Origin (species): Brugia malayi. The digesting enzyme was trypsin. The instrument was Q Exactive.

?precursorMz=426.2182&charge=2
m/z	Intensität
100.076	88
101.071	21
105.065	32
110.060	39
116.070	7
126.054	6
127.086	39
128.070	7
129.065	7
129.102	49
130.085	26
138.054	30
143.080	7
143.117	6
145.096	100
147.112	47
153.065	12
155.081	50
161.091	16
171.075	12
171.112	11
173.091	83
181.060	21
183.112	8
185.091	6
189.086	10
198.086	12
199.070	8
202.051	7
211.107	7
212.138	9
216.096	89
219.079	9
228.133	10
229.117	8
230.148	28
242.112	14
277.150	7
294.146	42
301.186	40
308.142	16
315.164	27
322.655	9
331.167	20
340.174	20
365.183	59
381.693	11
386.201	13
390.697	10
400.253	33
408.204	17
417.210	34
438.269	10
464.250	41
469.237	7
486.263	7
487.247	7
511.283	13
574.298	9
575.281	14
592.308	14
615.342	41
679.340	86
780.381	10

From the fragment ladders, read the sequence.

Precursor: m/z 426.2182; charge: 2+; neutral mass: 850.422 Da.

y ions: C-terminus first, starting mass water plus a proton (19.018):
y1 147.112: +128.094 = K
y2 294.146: +147.034 = M(+15.99)
y3 365.183: +71.037 = A
y4 464.250: +99.067 = V
y5 592.308: +128.058 = Q
y6 679.340: +87.032 = S
y7 780.381: +101.041 = T
From the last y ion to the whole peptide (MH+): 71.05 = A

b ladder (N-terminus first), start = proton (1.007):
b2 173.091: +172.084 = maybe A + T; order not shown
b ion 487.247: +314.156 = maybe K + W, or Q + W; order not shown
The whole peptide (MH+ - H2O) lies 346.17 above the last b ion, matching unidentified residues

Assigned peptide ATSQVAM[Oxidation]K, theoretical mass 850.422 Da.

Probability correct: 99%
Matched peaks: 147.112 = y1 | 294.146 = y2 | 365.183 = y3 | 464.250 = y4 | 592.308 = y5 | 679.340 = y6 | 340.174 = y6²⁺ | 780.381 = y7 | 390.697 = y7²⁺ | 173.091 = b2 | 487.247 = b5 | 129.102 = y1-H2O | 130.085 = y1-NH3 | 230.148 = y2-CH4SO | 301.186 = y3-CH4SO | 400.253 = y4-CH4SO | 575.281 = y5-NH3 | 615.342 = y6-CH4SO | 331.167 = y6-H2O²⁺ | 381.693 = y7-H2O²⁺ | 155.081 = b2-H2O | 242.112 = b3-H2O | 469.237 = b5-H2O | 145.096 = a2 | 417.210 = precursor-H2O²⁺ | 143.117 = internal-VA-CO | 161.091 = internal-TS-CO | 171.075 = internal-TS-H2O | 171.112 = internal-VA | 189.086 = internal-TS | 198.086 = internal-SQ-H2O | 216.096 = internal-SQ | 219.079 = internal-AM[Oxidation] | 228.133 = internal-QV | 315.164 = internal-SQV | 386.201 = internal-SQVA | 101.071 = imm Q